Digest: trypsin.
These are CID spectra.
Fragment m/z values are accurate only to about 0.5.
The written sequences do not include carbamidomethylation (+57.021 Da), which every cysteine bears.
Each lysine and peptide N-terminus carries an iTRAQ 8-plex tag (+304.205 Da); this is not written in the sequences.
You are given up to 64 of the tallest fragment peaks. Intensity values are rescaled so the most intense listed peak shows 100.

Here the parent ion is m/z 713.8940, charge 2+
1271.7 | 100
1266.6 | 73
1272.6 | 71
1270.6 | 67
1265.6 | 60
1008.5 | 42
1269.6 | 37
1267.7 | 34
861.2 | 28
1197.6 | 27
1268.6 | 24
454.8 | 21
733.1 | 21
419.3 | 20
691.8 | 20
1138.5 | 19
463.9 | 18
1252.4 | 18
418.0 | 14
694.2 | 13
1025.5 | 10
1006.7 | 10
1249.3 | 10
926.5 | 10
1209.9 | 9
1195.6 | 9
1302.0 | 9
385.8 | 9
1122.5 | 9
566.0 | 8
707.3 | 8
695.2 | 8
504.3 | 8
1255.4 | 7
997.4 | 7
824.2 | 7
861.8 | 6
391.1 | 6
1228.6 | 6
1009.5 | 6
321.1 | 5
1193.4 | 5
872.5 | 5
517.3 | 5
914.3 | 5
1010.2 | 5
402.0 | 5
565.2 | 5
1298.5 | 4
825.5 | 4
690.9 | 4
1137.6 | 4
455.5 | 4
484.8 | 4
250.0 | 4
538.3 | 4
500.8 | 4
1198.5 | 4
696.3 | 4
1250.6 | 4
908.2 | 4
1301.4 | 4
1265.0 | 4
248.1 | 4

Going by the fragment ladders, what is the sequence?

Charge 2+ and m/z 713.8940 put the neutral mass of the precursor at 1425.773 Da.

Series: y; read from: C-terminus; start: water plus a proton (19.018):
y? 402.0: +383.0 = an unread stretch
y? 733.1: +331.1 = an unread stretch
y? 861.2: +128.1 = a gap (could be Q, or A + G, in either order)
y? 1008.5: +147.3 = F
Mass difference, last y ion to MH+: 418.3 = N with the terminal +304.21

b fragments, read from the N-terminus, starting with one proton (1.007):
b1 419.3: +418.3 = N with the terminal +304.21
b2 566.0: +146.7 = F
b? 694.2: +128.2 = a gap (could be Q, or A + G, in either order)
b? 926.5: +232.3 = a gap (could be M + T, in either order)
b? 1025.5: +99.0 = V
b? 1138.5: +113.0 = L/I
b? 1195.6: +57.1 = G
b? 1252.4: +56.8 = G
MH+ minus water minus the last b ion: 156.4 = R

From these steps alone: NF<128.2><232.3>VLGGR. Any L could be I.

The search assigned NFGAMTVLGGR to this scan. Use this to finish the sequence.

128.2: GA, 128.059 by calculation
232.3: MT, 232.088 by calculation
The peptide's calculated mass is 1425.771 Da.

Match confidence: 99%
Ions assigned:
402.0  y4+
733.1  y7+
861.2  y9+
1008.5  y10+
419.3  b1+
566.0  b2+
694.2  b4+
926.5  b6+
1025.5  b7+
1138.5  b8+
1195.6  b9+
1252.4  b10+
908.2  b6-H2O+
391.1  a1+
538.3  a2+
997.4  a7+
1009.5  y10+ iso1